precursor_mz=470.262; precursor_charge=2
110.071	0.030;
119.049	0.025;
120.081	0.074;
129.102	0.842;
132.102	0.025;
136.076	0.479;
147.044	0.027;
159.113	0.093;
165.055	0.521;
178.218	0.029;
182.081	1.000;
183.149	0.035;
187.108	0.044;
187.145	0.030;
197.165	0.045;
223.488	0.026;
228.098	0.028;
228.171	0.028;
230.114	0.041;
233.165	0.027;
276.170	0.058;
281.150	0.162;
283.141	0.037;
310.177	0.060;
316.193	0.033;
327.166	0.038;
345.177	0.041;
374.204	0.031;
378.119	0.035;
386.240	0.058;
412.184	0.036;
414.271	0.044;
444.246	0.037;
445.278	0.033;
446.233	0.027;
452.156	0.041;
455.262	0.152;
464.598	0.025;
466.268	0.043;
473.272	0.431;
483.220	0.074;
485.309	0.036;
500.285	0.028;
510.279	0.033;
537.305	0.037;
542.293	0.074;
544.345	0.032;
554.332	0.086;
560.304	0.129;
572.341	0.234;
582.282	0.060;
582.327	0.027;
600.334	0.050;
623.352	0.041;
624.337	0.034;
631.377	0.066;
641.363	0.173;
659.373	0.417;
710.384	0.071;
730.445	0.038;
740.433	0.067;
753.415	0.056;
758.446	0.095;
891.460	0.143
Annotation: 136.076 -> imm. Y | 159.113 -> a2 | 182.081 -> y1 | 187.108 -> b2 | 228.171 -> internal VK | 281.150 -> y2 | 345.177 -> internal ASSV | 374.204 -> internal KASS | 386.240 -> b4 | 445.278 -> a5 | 455.262 -> b5-H2O | 473.272 -> b5 | 542.293 -> b6-H2O | 560.304 -> b6 | 631.377 -> a7 | 641.363 -> b7-H2O | 659.373 -> b7 | 730.445 -> a8 | 740.433 -> b8-H2O | 753.415 -> y7 | 758.446 -> b8
Leading candidate: SVKASSVVY
Reliability: 0.99
Molecular formula: C42H70N10O14; Calculated monoisotopic mass: 938.5073 Da; Protein: Phosphatidylinositol 4-kinase alpha (PI4KA, P42356); Location: 683-691; Organism: Homo sapiens; Neutral mass: 938.509 Da

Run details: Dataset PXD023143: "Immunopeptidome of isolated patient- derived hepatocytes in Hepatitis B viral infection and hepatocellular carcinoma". Sample from Homo sapiens. Experimental condition: extract: HLA-I bound peptides (immunoprecipitation). Digestion protocol: none (no protease). Note that the data were acquired on Orbitrap Fusion Lumos with HCD fragmentation.